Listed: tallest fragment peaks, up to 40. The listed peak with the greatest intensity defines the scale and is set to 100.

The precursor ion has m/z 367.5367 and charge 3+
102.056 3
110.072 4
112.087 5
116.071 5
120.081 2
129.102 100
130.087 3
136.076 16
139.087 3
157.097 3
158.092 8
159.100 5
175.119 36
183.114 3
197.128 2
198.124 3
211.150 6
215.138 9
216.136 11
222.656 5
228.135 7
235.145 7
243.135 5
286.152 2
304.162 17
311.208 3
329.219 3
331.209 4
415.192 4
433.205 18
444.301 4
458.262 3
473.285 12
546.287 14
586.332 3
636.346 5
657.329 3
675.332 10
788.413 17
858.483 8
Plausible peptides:
1. PSKLELEER (prob. 99%)
Modified residues: none | Bonds covered: 6 of 8 | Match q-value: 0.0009 | From protein: Small ribosomal subunit protein uS5 (rpsE, P21467) | Location: 6-14 | Taxon: Bacillus subtilis | Order not fixed by the main ion series: P1-K3
Peak annotations:
ion	m/z
y1	175.119
y3	433.205
y2	304.162
y6	788.413
y4	546.287
y5	675.332
y1-NH3	158.092
immonium R-NH3	112.087
y3-H2O	415.192
immonium E	102.056
internal SKL	329.219
internal SKL-H2O	311.208
b3 2+	157.097
internal SKLE	458.262
y2-H2O	286.152

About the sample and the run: Organism(s): Bacillus subtilis subsp. subtilis str. 168. Sample conditions: strain: 168. Protease used: trypsin. Tandem mass spectra were obtained on Q Exactive.